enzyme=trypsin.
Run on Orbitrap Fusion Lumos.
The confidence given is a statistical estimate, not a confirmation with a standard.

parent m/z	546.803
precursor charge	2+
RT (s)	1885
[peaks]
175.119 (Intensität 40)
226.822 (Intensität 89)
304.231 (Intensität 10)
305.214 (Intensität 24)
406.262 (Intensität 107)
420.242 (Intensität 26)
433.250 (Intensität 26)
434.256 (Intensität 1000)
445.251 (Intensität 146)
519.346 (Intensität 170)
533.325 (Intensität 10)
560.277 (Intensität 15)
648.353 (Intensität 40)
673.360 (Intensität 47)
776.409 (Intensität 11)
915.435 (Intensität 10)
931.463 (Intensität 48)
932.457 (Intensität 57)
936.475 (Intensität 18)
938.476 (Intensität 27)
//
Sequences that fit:
#1 (tmtpro)-DLN(deam)QAAR | 0.99
Theoretical neutral mass: 1091.5896 Da
Matched intensity: 19%
Bonds covered: 5 of 6
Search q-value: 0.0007
Protein match: Uncharacterized protein (Bd2726, Q6MJP4)
Residues: 502-508
Fragment ions: 175.119 y1 | 305.214 tag ion | 420.242 b1 | 445.251 y4 | 533.325 b2 | 560.277 y5 | 648.353 b3 | 673.360 y6 | 776.409 b4